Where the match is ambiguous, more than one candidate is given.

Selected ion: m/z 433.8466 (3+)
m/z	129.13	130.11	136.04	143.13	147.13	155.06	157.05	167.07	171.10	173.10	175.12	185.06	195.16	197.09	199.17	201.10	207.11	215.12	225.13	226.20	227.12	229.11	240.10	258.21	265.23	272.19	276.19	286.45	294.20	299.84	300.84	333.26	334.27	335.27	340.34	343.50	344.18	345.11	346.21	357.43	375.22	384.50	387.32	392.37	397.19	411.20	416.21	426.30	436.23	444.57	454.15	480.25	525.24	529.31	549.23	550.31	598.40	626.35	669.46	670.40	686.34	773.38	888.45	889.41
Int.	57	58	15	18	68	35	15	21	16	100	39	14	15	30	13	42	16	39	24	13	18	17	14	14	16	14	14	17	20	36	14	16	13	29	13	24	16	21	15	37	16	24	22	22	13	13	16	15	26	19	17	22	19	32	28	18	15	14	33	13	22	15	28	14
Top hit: AEIDSHS[Phospho]FGEK
Confidence: tentative
Lower-ranked matches: AEIDS[Phospho]HSFGEK [doubtful]
Source protein: BCL2/adenovirus E1B 19 kDa protein-interacting protein 3 (Bnip3, O55003) | Organism: Mus musculus | Observed mass: 1298.518 Da
Fragment assignments under the best match: 147.13 [y1], 276.19 [y2], 333.26 [y3], 480.25 [y4], 436.23 [y7(2+)], 201.10 [b2], 129.13 [y1-18], 549.23 [y5-98], 686.34 [y6-98], 773.38 [y7-98], 387.32 [y7-98(2+)], 173.10 [a2]

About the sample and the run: Sampled organism(s): Mus musculus. Which instrument? Orbitrap Fusion Lumos. The fragment scans are low resolution (about ±0.5 m/z).